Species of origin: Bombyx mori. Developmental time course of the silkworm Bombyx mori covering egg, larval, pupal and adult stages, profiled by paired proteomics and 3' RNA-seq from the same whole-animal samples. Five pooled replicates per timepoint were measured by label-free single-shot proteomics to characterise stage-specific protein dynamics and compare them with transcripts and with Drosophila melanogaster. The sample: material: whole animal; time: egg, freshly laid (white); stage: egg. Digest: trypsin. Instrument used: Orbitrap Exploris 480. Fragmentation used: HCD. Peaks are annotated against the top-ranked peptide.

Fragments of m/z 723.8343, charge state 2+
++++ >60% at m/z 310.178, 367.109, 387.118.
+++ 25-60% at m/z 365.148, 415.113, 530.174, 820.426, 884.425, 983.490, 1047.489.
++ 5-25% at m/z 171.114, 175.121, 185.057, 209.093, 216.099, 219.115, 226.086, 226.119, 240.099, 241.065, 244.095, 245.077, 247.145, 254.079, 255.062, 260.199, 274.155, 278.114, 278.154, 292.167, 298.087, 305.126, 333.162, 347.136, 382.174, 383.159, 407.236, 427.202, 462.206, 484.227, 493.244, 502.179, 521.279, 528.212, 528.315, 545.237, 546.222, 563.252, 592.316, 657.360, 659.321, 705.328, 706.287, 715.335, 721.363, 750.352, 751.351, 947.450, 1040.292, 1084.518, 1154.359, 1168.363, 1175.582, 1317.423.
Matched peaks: 260.199 y2, 407.236 y3, 521.279 y4, 592.316 y5, 721.363 y6, 884.425 y7, 1047.489 y8, 1175.582 y9, 563.252 b4, 528.315 y5-CH4SO, 657.360 y6-CH4SO, 820.426 y7-CH4SO, 983.490 y8-CH4SO, 254.079 b2-H2O, 255.062 b2-NH3, 382.174 b3-H2O, 383.159 b3-NH3, 545.237 b4-H2O, 546.222 b4-NH3, 244.095 a2
Peptide candidates:
1) (ac)-DNKYYEANM(ox)IK [70%]
Neutral mass: 1445.654 Da